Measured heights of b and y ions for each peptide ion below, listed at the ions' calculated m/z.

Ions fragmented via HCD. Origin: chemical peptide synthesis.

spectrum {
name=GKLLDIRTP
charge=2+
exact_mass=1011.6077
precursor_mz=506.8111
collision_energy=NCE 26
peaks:
1) 116.071;4 <y1>
2) 186.124;66 <b2>
3) 217.118;5 <y2>
4) 264.163;4 <b5^2>
5) 299.208;26 <b3>
6) 373.219;8 <y3>
7) 412.292;16 <b4>
8) 449.279;6 <b8^2>
9) 478.300;7 <y8^2>
10) 486.303;44 <y4>
11) 527.319;13 <b5>
12) 601.330;55 <y5>
13) 714.414;78 <y6>
14) 827.499;100 <y7>
15) 897.552;5 <b8>
}

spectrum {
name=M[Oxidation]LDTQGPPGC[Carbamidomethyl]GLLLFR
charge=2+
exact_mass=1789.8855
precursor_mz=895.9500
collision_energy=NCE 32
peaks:
1) 175.119;10 <y1>
2) 261.127;28 <b2>
3) 322.187;15 <y2>
4) 376.154;22 <b3>
5) 435.271;13 <y3>
6) 477.201;11 <b4>
7) 516.787;5 <y9^2>
8) 548.355;8 <y4>
9) 565.313;35 <y10^2>
10) 593.824;2 <y11^2>
11) 605.260;4 <b5>
12) 661.440;2 <y5>
13) 662.281;7 <b6>
14) 718.461;10 <y6>
15) 759.334;1 <b7>
16) 878.492;5 <y7>
17) 935.513;9 <y8>
18) 1032.566;28 <y9>
19) 1129.619;70 <y10>
20) 1186.640;100 <y11>
21) 1243.545;1 <b12>
22) 1314.699;17 <y12>
23) 1415.746;12 <y13>
24) 1530.773;11 <y14>
25) 1643.857;1 <y15>
}

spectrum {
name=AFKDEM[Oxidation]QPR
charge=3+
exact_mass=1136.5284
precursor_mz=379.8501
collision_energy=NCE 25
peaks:
1) 136.589;2 <y2^2>
2) 175.119;9 <y1>
3) 219.113;8 <b2>
4) 272.172;45 <y2>
5) 274.136;1 <y4^2>
6) 296.142;1 <b5^2>
7) 347.208;1 <b3>
8) 369.660;4 <b6^2>
9) 400.230;18 <y3>
10) 460.219;100 <y7^2>
11) 462.235;3 <b4>
12) 533.753;86 <y8^2>
13) 547.266;5 <y4>
14) 591.277;7 <b5>
15) 676.308;6 <y5>
16) 738.313;4 <b6>
17) 791.335;30 <y6>
18) 919.430;1 <y7>
}

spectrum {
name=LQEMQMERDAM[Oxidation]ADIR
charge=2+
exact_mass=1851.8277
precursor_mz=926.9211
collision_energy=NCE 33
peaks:
1) 175.119;13 <y1>
2) 242.150;7 <b2>
3) 288.203;100 <y2>
4) 371.193;3 <b3>
5) 403.230;1 <y3>
6) 474.267;2 <y4>
7) 502.233;1 <b4>
8) 612.279;1 <y10^2>
9) 692.340;3 <y6>
10) 741.829;1 <y12^2>
11) 1046.476;1 <b8>
12) 1161.503;9 <b9>
13) 1232.540;2 <b10>
14) 1565.639;12 <b13>
}

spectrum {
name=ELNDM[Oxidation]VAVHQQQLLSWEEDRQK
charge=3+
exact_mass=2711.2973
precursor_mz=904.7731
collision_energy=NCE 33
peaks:
1) 243.134;16 <b2>
2) 431.272;41 <y3>
3) 675.342;26 <y5>
4) 804.385;22 <y6>
5) 818.412;16 <b14^2>
6) 912.953;17 <y14^2>
7) 990.464;44 <y7>
8) 998.006;25 <y16^2>
9) 1047.540;17 <y17^2>
10) 1077.496;100 <y8>
11) 1121.058;24 <y18^2>
12) 1190.580;43 <y9>
13) 1559.781;20 <y12>
}